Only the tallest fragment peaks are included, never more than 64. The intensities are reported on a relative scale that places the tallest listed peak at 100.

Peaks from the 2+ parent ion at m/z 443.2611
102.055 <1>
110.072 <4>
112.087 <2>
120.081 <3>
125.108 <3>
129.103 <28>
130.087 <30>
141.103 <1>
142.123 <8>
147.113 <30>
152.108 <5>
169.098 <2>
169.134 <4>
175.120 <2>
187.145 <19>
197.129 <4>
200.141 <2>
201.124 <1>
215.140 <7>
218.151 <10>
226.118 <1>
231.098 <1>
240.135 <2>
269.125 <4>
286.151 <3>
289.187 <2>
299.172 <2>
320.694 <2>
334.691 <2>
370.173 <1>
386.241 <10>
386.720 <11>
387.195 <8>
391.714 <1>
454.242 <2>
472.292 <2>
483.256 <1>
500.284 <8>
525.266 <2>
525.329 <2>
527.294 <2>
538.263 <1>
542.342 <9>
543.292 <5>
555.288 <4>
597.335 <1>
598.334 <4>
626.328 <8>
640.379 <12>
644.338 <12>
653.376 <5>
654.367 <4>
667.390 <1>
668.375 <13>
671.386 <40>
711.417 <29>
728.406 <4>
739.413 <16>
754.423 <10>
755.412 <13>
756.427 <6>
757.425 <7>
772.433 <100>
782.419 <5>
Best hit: LTERPAAK - 0.99
Formula: C38H68N12O12
Theoretical neutral mass: 884.5080 Da
Mass error: -0.4 ppm
Share of listed intensity explained: 79%
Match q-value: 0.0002
Order not shown by the fragments: none
Assigned peaks: y7+ 772.433, y6+ 671.386, y1+ 147.113, y1-NH3+ 130.087, a7+ 711.417, y1-H2O+ 129.103, a2+ 187.145, b7+ 739.413, y7-NH3+ 755.412, b6+ 668.375, a6+ 640.379, y7++ 386.720, y7-H2O+ 754.423, y2+ 218.151, y4+ 386.241, y5+ 542.342, b4+ 500.284, b2+ 215.140, y6-H2O+ 653.376, b2-H2O+ 197.129, ER internal 286.151, PAA internal 240.135, y2-H2O+ 200.141, ERPA internal 454.242, PA internal 169.098, y3+ 289.187, b6++ 334.691, Imm-R-NH3 112.087, b5++ 299.172, a4+ 472.292, Imm-E 102.055, b4-NH3+ 483.256, b5+ 597.335, TE internal 231.098, y2-NH3+ 201.124, PA-CO internal 141.103

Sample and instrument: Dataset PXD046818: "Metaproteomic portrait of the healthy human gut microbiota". Fecal samples from existing datasets; LC-MS/MS data-dependent label-free acquisition on Orbitrap instruments, no subcellular or offline peptide fractionation; preparation per original studies. Experimental condition: organism: human gut metagenome; material: feces; clinical group: healthy. The protease here was trypsin. Spectra were recorded on orbitrap using HCD fragmentation.